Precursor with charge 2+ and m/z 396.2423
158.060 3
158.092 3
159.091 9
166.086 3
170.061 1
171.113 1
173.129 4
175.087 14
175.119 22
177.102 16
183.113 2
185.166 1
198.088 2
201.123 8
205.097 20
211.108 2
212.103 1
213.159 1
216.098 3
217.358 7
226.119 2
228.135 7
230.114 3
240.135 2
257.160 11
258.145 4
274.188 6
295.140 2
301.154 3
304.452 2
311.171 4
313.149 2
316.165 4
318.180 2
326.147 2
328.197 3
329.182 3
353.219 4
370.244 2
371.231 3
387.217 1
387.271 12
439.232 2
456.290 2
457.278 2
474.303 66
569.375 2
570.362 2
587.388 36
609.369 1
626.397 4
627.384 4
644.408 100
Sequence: FGLLSVR (moderate, 65%); else FGLSLVR (very low, 30%)
Two adjacent residues could be the other way round.
Neutral mass: 790.470 Da
Interpreted peaks, taking the likeliest candidate: 175.119 [y1]; 274.188 [y2]; 474.303 [y4]; 587.388 [y5]; 644.408 [y6]; 205.097 [b2]; 318.180 [b3]; 158.092 [y1-NH3]; 257.160 [y2-NH3]; 456.290 [y4-H2O]; 457.278 [y4-NH3]; 569.375 [y5-H2O]; 570.362 [y5-NH3]; 626.397 [y6-H2O]; 627.384 [y6-NH3]; 177.102 [a2]; 171.113 [internal GL]; 173.129 [internal LS-CO]; 183.113 [internal LS-H2O]; 201.123 [internal LS]; 371.231 [internal GLLS]

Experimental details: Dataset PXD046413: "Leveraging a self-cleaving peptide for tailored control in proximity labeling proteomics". Sample origin: Homo sapiens. Sample conditions: material: cells; extract: streptavidin pull-down of biotinylated proteins. Protein digestion was performed with trypsin. Spectrometer: Q Exactive HF. These are deconvoluted peaks, so an ion of higher charge, the precursor included, can appear at its 1+ m/z.